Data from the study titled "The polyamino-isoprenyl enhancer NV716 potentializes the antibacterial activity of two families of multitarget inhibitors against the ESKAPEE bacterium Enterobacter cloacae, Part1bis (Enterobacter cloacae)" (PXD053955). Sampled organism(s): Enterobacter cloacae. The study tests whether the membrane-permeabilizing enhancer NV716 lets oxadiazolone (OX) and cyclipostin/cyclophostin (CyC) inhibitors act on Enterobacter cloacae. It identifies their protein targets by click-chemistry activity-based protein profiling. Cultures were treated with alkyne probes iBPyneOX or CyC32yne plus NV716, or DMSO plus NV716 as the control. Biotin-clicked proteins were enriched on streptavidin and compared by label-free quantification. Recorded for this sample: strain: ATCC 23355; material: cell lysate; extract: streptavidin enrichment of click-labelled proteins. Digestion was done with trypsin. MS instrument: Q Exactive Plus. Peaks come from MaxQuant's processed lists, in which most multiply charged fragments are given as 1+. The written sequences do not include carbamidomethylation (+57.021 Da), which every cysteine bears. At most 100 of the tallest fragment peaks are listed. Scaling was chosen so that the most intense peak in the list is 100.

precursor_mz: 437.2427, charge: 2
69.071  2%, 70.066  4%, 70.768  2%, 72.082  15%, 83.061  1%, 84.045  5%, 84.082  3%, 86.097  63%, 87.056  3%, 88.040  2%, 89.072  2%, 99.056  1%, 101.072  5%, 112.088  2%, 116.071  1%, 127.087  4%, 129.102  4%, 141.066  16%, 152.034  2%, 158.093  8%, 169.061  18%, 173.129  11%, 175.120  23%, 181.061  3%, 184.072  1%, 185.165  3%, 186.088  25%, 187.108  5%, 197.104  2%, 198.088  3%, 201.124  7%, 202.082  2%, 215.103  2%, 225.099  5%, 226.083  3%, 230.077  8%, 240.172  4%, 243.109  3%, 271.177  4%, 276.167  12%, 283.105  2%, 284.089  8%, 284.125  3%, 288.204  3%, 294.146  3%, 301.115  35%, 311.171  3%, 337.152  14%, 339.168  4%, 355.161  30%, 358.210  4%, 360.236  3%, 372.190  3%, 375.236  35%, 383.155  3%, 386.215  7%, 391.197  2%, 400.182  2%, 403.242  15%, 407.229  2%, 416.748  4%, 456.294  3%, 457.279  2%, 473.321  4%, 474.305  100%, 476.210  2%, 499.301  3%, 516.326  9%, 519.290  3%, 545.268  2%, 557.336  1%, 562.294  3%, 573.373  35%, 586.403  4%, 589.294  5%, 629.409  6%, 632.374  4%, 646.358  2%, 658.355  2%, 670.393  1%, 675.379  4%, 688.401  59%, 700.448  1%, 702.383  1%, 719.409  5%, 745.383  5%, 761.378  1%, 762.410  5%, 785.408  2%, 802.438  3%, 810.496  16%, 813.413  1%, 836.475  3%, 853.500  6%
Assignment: ANDVVSIR, very strong
Intensity explained: 64%
Protein: Small ribosomal subunit protein uS4 (rpsD, A0A0M3F0X6)
Position in protein: 139-146
Observed mass: 872.471 Da
Fragment assignments:
* 175.120 = y1
* 288.204 = y2
* 375.236 = y3
* 474.305 = y4
* 573.373 = y5
* 688.401 = y6
* 802.438 = y7
* 186.088 = b2
* 301.115 = b3
* 400.182 = b4
* 271.177 = y2-NH3
* 358.210 = y3-NH3
* 456.294 = y4-H2O
* 457.279 = y4-NH3
* 670.393 = y6-H2O
* 169.061 = b2-NH3
* 283.105 = b3-H2O
* 284.089 = b3-NH3
* 383.155 = b4-NH3
* 158.093 = a2
* 372.190 = a4
* 173.129 = SI-CO internal
* 187.108 = VS internal
* 201.124 = SI internal
* 202.082 = ND-CO internal
* 215.103 = DV internal
* 230.077 = ND internal
* 72.082 = imm(V)
* 86.097 = imm(L/I)
* 87.056 = imm(N)
* 88.040 = imm(D)
* 112.088 = imm(R-NH3)